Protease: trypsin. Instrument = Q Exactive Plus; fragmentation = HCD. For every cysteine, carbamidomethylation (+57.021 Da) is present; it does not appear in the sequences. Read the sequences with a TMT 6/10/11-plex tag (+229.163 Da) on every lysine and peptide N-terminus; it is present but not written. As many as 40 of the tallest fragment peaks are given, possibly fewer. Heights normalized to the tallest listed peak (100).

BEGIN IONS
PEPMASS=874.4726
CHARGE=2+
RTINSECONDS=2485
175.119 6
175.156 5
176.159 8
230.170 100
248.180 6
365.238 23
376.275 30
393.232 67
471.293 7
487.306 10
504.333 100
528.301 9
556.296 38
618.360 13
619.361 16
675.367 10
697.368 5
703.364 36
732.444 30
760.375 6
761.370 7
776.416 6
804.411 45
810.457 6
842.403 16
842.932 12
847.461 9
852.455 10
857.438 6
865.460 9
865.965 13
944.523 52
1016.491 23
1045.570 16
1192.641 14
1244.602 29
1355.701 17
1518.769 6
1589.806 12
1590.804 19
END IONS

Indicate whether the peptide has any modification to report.
Nope.

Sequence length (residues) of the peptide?
The peptide has 10 residues.

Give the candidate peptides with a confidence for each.
YYFTPDIDQK [99%]

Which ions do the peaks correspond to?
230.170 whole tag | 365.238 a1 | 376.275 y1 | 393.232 b1 | 487.306 y2-17 | 504.333 y2 | 528.301 a2 | 556.296 b2 | 619.361 y3 | 675.367 a3 | 703.364 b3 | 732.444 y4 | 776.416 a4 | 804.411 b4 | 865.460 parent-18^2 | 865.965 parent-18^2+i | 944.523 y6 | 1016.491 b6 | 1045.570 y7 | 1192.641 y8 | 1244.602 b8 | 1355.701 y9